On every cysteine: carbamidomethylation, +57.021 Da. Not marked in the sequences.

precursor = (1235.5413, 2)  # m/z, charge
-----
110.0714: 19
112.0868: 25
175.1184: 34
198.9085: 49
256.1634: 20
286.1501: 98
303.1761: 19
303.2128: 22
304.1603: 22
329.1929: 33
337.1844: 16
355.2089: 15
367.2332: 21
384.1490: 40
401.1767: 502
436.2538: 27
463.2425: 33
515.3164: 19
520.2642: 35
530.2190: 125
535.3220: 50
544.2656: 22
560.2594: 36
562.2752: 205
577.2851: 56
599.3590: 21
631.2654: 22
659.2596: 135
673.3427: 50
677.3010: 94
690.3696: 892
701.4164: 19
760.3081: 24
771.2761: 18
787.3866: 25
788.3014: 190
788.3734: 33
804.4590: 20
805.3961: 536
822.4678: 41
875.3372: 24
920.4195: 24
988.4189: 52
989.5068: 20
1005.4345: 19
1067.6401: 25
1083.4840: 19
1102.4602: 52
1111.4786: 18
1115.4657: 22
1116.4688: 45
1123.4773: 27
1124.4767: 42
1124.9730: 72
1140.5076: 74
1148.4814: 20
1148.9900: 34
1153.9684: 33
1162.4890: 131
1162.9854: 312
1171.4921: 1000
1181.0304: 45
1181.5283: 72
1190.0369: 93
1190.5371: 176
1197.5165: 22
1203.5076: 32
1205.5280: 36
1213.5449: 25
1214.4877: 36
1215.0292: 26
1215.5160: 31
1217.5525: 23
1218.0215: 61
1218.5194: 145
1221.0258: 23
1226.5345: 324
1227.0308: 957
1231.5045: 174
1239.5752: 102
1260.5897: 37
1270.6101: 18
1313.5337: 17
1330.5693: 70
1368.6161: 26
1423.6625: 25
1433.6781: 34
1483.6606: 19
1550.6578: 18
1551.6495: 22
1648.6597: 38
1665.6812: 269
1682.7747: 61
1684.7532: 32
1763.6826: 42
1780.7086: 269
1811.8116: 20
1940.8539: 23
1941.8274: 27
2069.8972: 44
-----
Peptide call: REDEEESLNEVGYDDIGGCRK, 0.99
Elemental formula: C99H156N30O42S
Precursor error: -1.4 ppm
Backbone bonds with an ion: 19 of 20
Source protein: Transitional endoplasmic reticulum ATPase (VCP, P55072)
Position in protein: 191-211
Order taken from the database: R1-E2
Assigned peaks: 112.0868 is imm R-NH3 | 286.1501 is b2 | 303.2128 is y2 | 384.1490 is b3-NH3 | 401.1767 is b3 | 463.2425 is y3 | 520.2642 is y4 | 530.2190 is b4 | 560.2594 is y5-NH3 | 577.2851 is y5 | 631.2654 is a5 | 659.2596 is b5 | 673.3427 is y6-NH3 | 690.3696 is y6 | 760.3081 is a6 | 771.2761 is b6-NH3 | 787.3866 is y7-H2O | 788.3014 is b6 | 788.3734 is y7-NH3 | 805.3961 is y7 | 875.3372 is b7 | 920.4195 is y8 | 988.4189 is b8 | 1083.4840 is y9 | 1102.4602 is b9 | 1123.4773 is y10-NH3 | 1140.5076 is y10 | 1148.4814 is y20-H2O^2 | 1148.9900 is y20-H2O^2 isotope | 1153.9684 is b20-NH3^2 | 1162.4890 is b20^2 | 1162.9854 is b20^2 isotope | 1203.5076 is a10 | 1214.4877 is b10-NH3 | 1226.5345 is parent-H2O^2 | 1227.0308 is parent-NH3^2 | 1231.5045 is b10 | 1239.5752 is y11 | 1313.5337 is b11-NH3 | 1330.5693 is b11 | 1368.6161 is y12 | 1550.6578 is b13 | 1551.6495 is b13 isotope | 1648.6597 is b14-NH3 | 1665.6812 is b14 | 1682.7747 is y15 | 1763.6826 is b15-NH3 | 1780.7086 is b15 | 1811.8116 is y16 | 1940.8539 is y17 | 2069.8972 is y18

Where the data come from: The sample analysed here came from Homo sapiens. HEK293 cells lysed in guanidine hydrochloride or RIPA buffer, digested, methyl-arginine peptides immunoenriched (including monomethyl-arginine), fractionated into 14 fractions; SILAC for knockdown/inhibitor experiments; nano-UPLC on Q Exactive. Sample details: strain: HEK293; material: cells; extract: total proteome; method: SILAC labelling; fraction: 06. Proteolysis was carried out with trypsin. Which fragmentation method? HCD.